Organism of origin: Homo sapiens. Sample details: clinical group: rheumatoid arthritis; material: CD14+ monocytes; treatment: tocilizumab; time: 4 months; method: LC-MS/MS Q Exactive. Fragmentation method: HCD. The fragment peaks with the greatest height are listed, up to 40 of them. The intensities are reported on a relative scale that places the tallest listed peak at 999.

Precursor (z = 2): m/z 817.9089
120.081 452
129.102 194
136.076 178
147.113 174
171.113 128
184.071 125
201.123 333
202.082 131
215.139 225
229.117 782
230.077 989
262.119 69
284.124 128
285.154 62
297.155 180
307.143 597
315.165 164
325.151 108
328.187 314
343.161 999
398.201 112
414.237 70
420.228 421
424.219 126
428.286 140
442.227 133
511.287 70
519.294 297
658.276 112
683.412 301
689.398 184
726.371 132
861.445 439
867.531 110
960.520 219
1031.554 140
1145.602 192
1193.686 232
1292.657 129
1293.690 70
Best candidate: NDLFNAVGDGIVLC(cam)K
Certainty: 99%
Monoisotopic mass: 1633.8134 Da | Precursor error: -6.2 ppm | Observed mass: 1633.803 Da | Order not fixed by the main ion series: N1-D2, G8-D9, G10-I11
What each peak is: 147.113 is y1, 307.143 is y2, 420.228 is y3, 519.294 is y4, 689.398 is y6, 861.445 is y8, 960.520 is y9, 1031.554 is y10, 1145.602 is y11, 1292.657 is y12, 230.077 is b2, 343.161 is b3, 129.102 is y1-H2O, 325.151 is b3-H2O, 658.276 is b6-NH3, 202.082 is a2, 315.165 is a3, 171.113 is int. AV, 201.123 is int. DL-CO, 229.117 is int. DL, 262.119 is int. FN, 285.154 is int. NAV, 120.081 is imm. F